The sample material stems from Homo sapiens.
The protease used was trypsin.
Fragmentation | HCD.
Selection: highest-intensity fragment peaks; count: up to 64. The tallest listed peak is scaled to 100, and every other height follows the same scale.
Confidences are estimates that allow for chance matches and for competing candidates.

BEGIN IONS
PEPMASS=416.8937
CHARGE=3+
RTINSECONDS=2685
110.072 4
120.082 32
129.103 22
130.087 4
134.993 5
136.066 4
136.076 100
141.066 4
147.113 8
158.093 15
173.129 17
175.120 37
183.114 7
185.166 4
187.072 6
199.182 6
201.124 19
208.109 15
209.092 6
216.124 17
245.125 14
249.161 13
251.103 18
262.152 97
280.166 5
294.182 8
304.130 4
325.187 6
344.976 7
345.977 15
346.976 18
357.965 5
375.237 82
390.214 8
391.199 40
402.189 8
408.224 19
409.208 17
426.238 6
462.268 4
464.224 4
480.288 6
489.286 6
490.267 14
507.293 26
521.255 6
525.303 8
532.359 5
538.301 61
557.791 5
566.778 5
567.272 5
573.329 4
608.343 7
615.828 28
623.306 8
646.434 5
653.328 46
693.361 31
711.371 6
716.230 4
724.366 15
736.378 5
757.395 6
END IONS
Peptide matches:
* QPVTVADYISR (0.99)
PTMs: none
Molecular formula: C55H89N15O18
Theoretical neutral mass: 1247.6510 Da
Error: +6.6 ppm
Bonds covered: 8 of 10
Source protein: RNA-binding protein FXR2 (FXR2, P51116)
Protein positions: 607-617
Precursor neutral mass: 1247.659 Da
Order not fixed by the main ion series: Q1-V3
Fragment ions: 175.12 [y1], 262.15 [y2], 375.24 [y3], 538.30 [y4], 653.33 [y5], 724.37 [y6], 325.19 [b3], 426.24 [b4], 525.30 [b5], 711.37 [b7], 158.09 [y1-NH3], 245.13 [y2-NH3], 208.11 [b2-H2O], 209.09 [b2-NH3], 408.22 [b4-H2O], 409.21 [b4-NH3], 507.29 [b5-H2O], 693.36 [b7-H2O], 173.13 [int VT-CO], 183.11 [int VT-H2O], 187.07 [int AD], 201.12 [int VT], 136.08 [Imm-Y]